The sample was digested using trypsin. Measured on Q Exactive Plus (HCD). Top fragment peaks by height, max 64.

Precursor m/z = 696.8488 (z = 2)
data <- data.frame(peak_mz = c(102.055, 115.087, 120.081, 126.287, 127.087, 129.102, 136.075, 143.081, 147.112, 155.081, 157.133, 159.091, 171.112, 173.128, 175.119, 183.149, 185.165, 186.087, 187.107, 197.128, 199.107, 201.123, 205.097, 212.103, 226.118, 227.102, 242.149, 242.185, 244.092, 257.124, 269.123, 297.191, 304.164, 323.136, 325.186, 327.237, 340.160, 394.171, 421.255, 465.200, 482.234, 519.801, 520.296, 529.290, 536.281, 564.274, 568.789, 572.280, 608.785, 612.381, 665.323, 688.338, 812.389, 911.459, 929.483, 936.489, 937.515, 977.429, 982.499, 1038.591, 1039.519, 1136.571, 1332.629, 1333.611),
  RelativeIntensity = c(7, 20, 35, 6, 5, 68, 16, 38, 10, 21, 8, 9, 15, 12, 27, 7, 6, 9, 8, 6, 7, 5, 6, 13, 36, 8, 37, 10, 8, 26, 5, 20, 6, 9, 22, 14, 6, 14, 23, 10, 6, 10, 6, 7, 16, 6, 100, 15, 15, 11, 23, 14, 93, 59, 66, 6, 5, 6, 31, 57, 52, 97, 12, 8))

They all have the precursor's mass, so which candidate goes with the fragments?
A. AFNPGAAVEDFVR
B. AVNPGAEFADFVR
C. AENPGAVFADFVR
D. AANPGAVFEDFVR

Answer: D
Ion types: b and y; matched: 4 for A, 4 for B, 3 for C and 13 for D.

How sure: secure, 99%
Assigned peaks: {"Imm-E": 102.055, "a2": 115.087, "Imm-F": 120.081, "internal PG-CO": 127.087, "b2": 143.081, "internal PG": 155.081, "internal AV": 171.112, "y1": 175.119, "internal AN": 186.087, "internal NP": 212.103, "internal PGA": 226.118, "b3": 257.124, "internal NPG": 269.123, "internal PGAV": 325.186, "internal ANPG": 340.160, "b5-NH3": 394.171, "y3": 421.255, "b6": 482.234, "y4": 536.281, "b7-NH3": 564.274, "y10++": 568.789, "y5": 665.323, "p-NH3++": 688.338, "y6": 812.389, "y7": 911.459, "y8": 982.499, "y9": 1039.519, "y10": 1136.571}